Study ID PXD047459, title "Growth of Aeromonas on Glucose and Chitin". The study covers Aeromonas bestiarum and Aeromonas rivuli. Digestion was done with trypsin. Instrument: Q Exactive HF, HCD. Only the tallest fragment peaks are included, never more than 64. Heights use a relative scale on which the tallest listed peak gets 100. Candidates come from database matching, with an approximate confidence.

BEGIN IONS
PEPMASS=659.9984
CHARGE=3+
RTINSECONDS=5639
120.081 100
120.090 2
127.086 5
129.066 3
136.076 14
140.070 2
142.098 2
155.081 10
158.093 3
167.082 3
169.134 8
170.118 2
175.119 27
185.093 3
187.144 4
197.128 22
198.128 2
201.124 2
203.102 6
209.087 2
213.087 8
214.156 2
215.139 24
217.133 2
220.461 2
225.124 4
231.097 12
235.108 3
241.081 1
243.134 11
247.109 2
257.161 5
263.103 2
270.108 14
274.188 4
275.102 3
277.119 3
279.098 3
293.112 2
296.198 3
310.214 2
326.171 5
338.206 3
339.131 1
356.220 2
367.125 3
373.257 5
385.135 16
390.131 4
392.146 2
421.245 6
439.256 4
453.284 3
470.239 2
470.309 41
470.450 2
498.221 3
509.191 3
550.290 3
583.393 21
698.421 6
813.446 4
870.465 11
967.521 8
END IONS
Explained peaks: y(1) +R (175.119), y(2) +V (274.188), y(3) +V (373.257), y(4) +P (470.309), y(5) +L (583.393), y(6) +D (698.421), y(7) +D (813.446), y(8) +G (870.465), y(9) +P (967.521), b(2) +EL (243.134), b(3) +L (356.220), y(1)-NH3 (158.093), y(2)-NH3 (257.161), y(4)-NH3 (453.284), b(2)-H2O (225.124), b(3)-H2O (338.206), b(4)-H2O (439.256), a(2) (215.139), int(PG-CO) (127.086), int(PG) (155.081), int(PV-CO) (169.134), int(PV) (197.128), int(TE-CO) (203.102), int(TE-H2O) (213.087), int(TE) (231.097), int(DF-CO) (235.108), int(DF) (263.103), int(PGD) (270.108), int(EY-H2O) (275.102), int(YD) (279.098), int(EY) (293.112), int(PVV) (296.198), int(LPV) (310.214), int(DLP) (326.171), int(PGDD) (385.135), int(PGDDL) (498.221), int(TEYD) (509.191), imm(F) (120.081), imm(Y) (136.076)
Possible sequences:
1. ELLTEYDFPGDDLPVVR (prob. 99%)
PTMs: none
Calculated monoisotopic mass: 1976.9731 Da
Backbone bonds with an ion: 11 of 16
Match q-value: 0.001
Neutral mass: 1976.973 Da
Order taken from the database: E1-L2, T4-F8